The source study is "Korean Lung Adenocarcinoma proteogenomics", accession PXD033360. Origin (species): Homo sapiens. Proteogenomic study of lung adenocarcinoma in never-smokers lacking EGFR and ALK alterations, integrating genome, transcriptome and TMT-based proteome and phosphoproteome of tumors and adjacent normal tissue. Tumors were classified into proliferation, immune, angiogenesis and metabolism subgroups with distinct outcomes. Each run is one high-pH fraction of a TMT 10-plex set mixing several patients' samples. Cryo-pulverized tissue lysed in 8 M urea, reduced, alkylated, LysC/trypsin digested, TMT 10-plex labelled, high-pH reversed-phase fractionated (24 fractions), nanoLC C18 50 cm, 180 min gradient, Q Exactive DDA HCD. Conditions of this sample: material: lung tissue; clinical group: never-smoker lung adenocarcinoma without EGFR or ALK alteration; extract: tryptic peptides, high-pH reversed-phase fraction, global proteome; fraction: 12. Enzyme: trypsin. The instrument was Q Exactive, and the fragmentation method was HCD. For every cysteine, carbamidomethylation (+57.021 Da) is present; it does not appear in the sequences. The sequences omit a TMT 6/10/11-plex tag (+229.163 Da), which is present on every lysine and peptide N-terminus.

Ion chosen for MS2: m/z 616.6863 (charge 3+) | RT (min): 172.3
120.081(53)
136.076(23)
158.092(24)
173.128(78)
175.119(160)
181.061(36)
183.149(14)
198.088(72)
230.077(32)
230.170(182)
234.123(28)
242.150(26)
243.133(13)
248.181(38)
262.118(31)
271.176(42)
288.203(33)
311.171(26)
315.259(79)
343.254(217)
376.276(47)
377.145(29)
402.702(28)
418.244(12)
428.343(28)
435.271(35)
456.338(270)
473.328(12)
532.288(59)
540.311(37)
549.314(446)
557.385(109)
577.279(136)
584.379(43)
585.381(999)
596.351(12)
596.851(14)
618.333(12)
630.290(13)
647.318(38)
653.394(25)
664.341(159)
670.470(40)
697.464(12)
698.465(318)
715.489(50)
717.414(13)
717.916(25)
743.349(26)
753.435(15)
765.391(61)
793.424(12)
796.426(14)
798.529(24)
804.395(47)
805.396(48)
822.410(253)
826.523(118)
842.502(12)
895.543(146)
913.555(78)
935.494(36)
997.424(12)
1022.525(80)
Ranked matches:
1. LLELQSIGTN[Deamidated]NFLR - 0.99
Modifications: deamidation on N10
Formula: C80[13C]4H139N20[15N]O25
Theoretical neutral mass: 1847.0356 Da
Error: +0.8 ppm
Share of listed intensity explained: 84%
Organism: Homo sapiens
Order not shown by the fragments: none
Peak annotations: 175.119 (y1), 288.203 (y2), 435.271 (y3), 549.314 (y4), 664.341 (y5), 765.391 (y6), 822.410 (y7), 935.494 (y8), 1022.525 (y9), 343.254 (b1), 456.338 (b2), 585.381 (b3), 698.465 (b4), 826.523 (b5), 913.555 (b6), 158.092 (y1-NH3), 271.176 (y2-NH3), 418.244 (y3-NH3), 532.288 (y4-NH3), 647.318 (y5-NH3), 804.395 (y7-H2O), 402.702 (y7-H2O++), 895.543 (b6-H2O), 315.259 (a1), 428.343 (a2), 557.385 (a3), 670.470 (a4), 798.529 (a5), 230.077 (int. N[Deamidated]N), 234.123 (int. NF-CO), 242.150 (int. LQ), 243.133 (int. LE), 262.118 (int. NF), 377.145 (int. N[Deamidated]NF), 120.081 (imm F), 230.170 (whole tag), 805.396 (y7-H2O isotope)